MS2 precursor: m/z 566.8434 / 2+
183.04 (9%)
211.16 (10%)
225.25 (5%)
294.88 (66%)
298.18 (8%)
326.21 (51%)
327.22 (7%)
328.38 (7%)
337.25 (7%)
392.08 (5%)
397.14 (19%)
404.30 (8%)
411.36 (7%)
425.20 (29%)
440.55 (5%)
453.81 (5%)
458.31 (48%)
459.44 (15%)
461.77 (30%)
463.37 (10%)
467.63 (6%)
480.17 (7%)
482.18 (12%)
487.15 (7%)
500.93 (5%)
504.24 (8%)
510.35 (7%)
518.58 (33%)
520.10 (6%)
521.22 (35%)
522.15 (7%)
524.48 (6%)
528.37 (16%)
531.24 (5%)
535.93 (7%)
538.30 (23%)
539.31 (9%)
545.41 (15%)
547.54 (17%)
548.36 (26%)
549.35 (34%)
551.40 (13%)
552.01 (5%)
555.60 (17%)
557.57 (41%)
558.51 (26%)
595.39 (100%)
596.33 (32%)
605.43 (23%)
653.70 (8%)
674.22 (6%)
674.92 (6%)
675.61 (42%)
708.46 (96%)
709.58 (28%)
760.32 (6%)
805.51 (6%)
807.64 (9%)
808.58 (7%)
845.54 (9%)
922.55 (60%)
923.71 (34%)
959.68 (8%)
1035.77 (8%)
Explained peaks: {"y5": 595.39, "y6": 708.46, "y8": 922.55, "b3": 326.21, "y4": 458.31, "parent-H2O^2+": 557.57, "y8 13C": 923.71, "y9^2+": 518.58, "y5 13C": 596.33, "y8^2+": 461.77, "b4": 425.20, "y6 13C": 709.58, "b5": 538.30, "y4 13C": 459.44, "b2": 211.16, "b8": 845.54, "b5 13C": 539.31, "y7": 807.64, "a2": 183.04, "y9": 1035.77, "y7^2+": 404.30, "a3": 298.18, "a5": 510.35}
Candidates, best first:
1. PIDVLHGLIR	99%
Calculated mass: 1131.6764 Da; Cleavages seen: 7 of 9; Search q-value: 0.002; Protein: Isoform 3 of Protein Wiz (WIZ, O95785-3); Species: Homo sapiens; Precursor neutral mass: 1131.672 Da; Termini: one end was not made by the enzyme; Order not shown by the fragments: G7-L8, I9-R10

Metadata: Sample source (organism): Homo sapiens. Digestion protease: trypsin. Data were collected with CID fragmentation on LTQ Orbitrap Velos. Low-resolution MS/MS; allow 0.5 m/z on fragment masses.